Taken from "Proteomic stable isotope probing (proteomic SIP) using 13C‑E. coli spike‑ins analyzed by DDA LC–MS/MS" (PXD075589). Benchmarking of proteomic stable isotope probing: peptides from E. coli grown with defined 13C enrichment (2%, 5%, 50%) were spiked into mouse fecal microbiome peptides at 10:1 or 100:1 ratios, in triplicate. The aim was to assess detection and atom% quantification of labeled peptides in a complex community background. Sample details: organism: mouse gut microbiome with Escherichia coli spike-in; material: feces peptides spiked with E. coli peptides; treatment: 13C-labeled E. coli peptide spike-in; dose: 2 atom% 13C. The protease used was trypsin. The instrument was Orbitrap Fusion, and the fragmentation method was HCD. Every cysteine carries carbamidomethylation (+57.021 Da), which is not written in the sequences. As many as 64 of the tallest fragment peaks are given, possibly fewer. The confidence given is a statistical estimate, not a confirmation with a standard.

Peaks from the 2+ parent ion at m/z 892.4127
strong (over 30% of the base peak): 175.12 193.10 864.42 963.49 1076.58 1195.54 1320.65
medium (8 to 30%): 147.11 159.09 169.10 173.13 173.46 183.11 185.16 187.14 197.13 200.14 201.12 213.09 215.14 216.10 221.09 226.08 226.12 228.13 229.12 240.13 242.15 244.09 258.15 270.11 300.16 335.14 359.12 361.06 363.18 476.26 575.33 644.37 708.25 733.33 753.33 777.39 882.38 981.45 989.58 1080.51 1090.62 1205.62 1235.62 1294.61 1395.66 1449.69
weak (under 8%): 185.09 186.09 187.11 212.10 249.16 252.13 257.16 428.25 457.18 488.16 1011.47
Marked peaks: {"y1": 175.12, "y3": 363.18, "y5": 575.33, "y7": 777.39, "y8": 864.42, "y9": 963.49, "y10": 1076.58, "y11": 1205.62, "y12": 1320.65, "y13": 1449.69, "b2": 221.09, "b3": 335.14, "b6": 708.25, "a2": 193.10, "internal-VS-H2O": 169.10, "internal-VS": 187.11, "internal-DI-CO": 201.12, "internal-NE-CO": 216.10, "internal-NE-H2O": 226.08, "internal-DI": 229.12, "internal-NE": 244.09, "internal-NED": 359.12, "internal-NEDE": 488.16}
Ranking:
1. GYNEDEIVSSDIVGMR: secure, 98%
Modifications: none
Mass error: +0.8 ppm
Intensity explained: 53%
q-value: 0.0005
Measured neutral mass: 1782.811 Da
Peptide ends: one end was not made by the enzyme
Residues whose order the peaks leave open: G1-Y2, S10-D11, I12-V13, G14-M15